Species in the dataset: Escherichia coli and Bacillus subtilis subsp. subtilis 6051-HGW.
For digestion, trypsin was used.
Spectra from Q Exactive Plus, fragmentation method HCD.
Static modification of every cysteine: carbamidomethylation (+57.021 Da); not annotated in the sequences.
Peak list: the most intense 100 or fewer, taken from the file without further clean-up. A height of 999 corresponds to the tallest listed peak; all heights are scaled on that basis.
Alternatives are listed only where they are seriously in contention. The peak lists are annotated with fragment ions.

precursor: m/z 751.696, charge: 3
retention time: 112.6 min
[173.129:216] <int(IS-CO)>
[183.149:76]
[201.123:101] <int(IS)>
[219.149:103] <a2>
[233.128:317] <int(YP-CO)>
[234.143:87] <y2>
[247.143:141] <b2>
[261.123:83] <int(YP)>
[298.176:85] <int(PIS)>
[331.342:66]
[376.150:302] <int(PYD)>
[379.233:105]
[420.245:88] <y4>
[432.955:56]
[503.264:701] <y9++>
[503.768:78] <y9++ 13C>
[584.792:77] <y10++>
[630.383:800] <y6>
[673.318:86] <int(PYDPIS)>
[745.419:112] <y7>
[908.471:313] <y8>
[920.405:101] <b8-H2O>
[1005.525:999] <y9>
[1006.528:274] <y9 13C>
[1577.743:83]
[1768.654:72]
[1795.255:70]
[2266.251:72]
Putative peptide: VFINDFDSFYPYDPISVSK (strong, 90%)
Mods: none; Chemical formula: C108H149N21O32; Calculated monoisotopic mass: 2252.0678 Da; Intensity explained: 89%; Backbone bonds with an ion: 8 of 18; Protein: Iron(3+)-hydroxamate-binding protein YxeB (yxeB, P54941); Protein positions: 285-303; Taxon: Bacillus subtilis